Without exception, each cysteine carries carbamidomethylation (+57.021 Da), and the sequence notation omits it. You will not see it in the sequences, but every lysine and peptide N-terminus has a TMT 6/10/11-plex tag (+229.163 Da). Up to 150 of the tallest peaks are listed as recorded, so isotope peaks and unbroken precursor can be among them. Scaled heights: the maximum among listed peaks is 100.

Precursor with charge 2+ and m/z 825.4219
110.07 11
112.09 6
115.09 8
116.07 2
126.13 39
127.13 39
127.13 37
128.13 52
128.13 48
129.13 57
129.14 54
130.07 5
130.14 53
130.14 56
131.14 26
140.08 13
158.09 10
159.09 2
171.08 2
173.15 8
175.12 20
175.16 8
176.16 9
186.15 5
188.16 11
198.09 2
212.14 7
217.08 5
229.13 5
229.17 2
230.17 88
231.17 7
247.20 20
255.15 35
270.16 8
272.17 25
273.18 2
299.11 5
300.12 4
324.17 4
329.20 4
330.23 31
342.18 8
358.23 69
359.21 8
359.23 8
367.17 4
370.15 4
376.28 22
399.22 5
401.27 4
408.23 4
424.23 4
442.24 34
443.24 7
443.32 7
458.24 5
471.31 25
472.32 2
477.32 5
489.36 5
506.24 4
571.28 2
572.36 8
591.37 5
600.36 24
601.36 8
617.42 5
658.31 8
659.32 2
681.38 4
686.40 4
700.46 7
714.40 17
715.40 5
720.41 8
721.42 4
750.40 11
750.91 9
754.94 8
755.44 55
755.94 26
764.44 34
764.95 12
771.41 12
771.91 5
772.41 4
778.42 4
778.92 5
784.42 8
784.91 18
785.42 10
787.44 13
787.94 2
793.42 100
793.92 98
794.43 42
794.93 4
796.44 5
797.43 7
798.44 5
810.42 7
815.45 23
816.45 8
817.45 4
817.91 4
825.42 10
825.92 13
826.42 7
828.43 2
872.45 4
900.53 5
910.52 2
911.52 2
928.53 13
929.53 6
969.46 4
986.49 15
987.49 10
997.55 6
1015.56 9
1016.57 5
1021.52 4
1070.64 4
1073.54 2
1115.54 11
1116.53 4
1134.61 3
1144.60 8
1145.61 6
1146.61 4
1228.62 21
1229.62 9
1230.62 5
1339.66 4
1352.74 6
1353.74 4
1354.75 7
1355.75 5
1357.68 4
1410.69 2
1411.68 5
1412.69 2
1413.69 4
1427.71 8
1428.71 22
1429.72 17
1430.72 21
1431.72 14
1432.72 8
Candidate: QLENTISEM[+15.9949]SPR (secure)
Chemical formula: C65[13C]4H117N18[15N]O25S
Precursor error: -0.0 ppm
Backbone bonds with an ion: 11 of 11
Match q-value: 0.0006
Measured neutral mass: 1648.829 Da
Order not shown by the fragments: none
Fragment ions: Imm-R-NH3 (112.09), reporter ion (126.13), reporter ion (127.13), reporter ion (127.13), reporter ion (128.13), reporter ion (128.13), reporter ion (129.13), reporter ion (129.14), reporter ion (130.14), reporter ion (130.14), reporter ion (131.14), y1-NH3 (158.09), y1 (175.12), whole tag (230.17), whole tag 13C (231.17), y2-NH3 (255.15), y2 (272.17), y2 13C (273.18), a1 (330.23), y3-NH3 (342.18), b1 (358.23), y3 (359.21), b1 13C (359.23), y4-CH4SO (442.24), y4-CH4SO 13C (443.24), a2 (443.32), b2 (471.31), b2 13C (472.32), y4 (506.24), y5-CH4SO (571.28), a3 (572.36), b3 (600.36), b3 13C (601.36), y6-CH4SO (658.31), y6-CH4SO 13C (659.32), a4 (686.40), b4 (714.40), b4 13C (715.40), y7-CH4SO (771.41), y7-CH4SO 13C (772.41), p-CH4SO^2+ (793.42), p-CH4SO^2+ 13C (793.92), p-CH4SO^2+ 13C2 (794.43), p-CH4SO^2+ 13C3 (794.93), b5-H2O (797.43), b5-H2O 13C (798.44), b5 (815.45), b5 13C (816.45), b5 13C2 (817.45), p^2+ (825.42), p^2+ 13C (825.92), p^2+ 13C2 (826.42), y8-CH4SO (872.45), a6 (900.53), b6-H2O (910.52), b6-H2O 13C (911.52), b6 (928.53), b6 13C (929.53), y9-CH4SO (986.49), y9-CH4SO 13C (987.49), b7-H2O (997.55), b7 (1015.56), b7 13C (1016.57), y10-CH4SO (1115.54), b8 (1144.60), b8 13C (1145.61), b8 13C2 (1146.61), y11-CH4SO (1228.62), y11-CH4SO 13C (1229.62), y11-CH4SO 13C2 (1230.62)

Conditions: Taxon: Mus musculus. The sample: strain: C57BL/6 background; material: tibialis anterior muscle; health: mixed: healthy and Duchenne muscular dystrophy models; time: 16 weeks of age; multiplexed genotypes: wild type, mdx, mdx52 (3 mice each); fraction: IEF fraction 48. The protein sample was treated with trypsin for digestion. MS2 spectra: HCD, acquired on Q Exactive.